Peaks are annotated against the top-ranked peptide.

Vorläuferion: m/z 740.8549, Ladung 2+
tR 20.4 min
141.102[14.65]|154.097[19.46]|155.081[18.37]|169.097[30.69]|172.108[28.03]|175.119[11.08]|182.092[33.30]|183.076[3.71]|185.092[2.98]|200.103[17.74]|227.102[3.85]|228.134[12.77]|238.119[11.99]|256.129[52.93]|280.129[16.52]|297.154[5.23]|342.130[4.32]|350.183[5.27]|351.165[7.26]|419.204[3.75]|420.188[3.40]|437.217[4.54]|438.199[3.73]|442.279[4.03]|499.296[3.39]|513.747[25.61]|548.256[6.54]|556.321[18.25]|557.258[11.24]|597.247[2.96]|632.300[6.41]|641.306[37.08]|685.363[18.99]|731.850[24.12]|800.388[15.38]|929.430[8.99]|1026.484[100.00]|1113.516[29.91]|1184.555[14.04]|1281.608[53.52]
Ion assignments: 175.119 y1+ +R | 442.279 y4+ +PAV | 499.296 y5+ +G | 556.321 y6+ +G | 685.363 y7+ +E | 800.388 y8+ +D | 929.430 y9+ +E | 1026.484 y10+ +P | 513.747 y10++ | 1113.516 y11+ +S | 557.258 y11++ | 1184.555 y12+ +A | 1281.608 y13+ +P | 641.306 y13++ | 200.103 b2+ +QA | 297.154 b3+ +P | 548.256 y11-H2O++ | 632.300 y13-H2O++ | 182.092 b2-H2O+ | 183.076 b2-NH3+ | 280.129 b3-NH3+ | 350.183 b4-H2O+ | 351.165 b4-NH3+ | 437.217 b5-H2O+ | 438.199 b5-NH3+ | 172.108 a2+ | 731.850 precursor-H2O++ | 141.102 int(AP-CO) | 155.081 int(GP) | 169.097 int(AP) | 185.092 int(SP) | 227.102 int(PE) | 238.119 int(PAS-H2O) | 256.129 int(PAS) | 342.130 int(PED) | 597.247 int(PASPED)
Top candidate: QAPASPEDEGGPAVR (high, 99%)
Chemical formula: C61H97N19O24; Mass error: -0.1 ppm; Backbone bonds with an ion: 11 of 14; Taxon: Myxococcus xanthus; Measured neutral mass: 1479.695 Da; Residues whose order the peaks leave open: Q1-A2, P12-V14

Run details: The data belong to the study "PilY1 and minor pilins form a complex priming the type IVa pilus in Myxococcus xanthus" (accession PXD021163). Sample species: Myxococcus xanthus DK 1622. The sample: strain: DK1622 derivative. The protease here was trypsin. Instrument of acquisition: Q Exactive.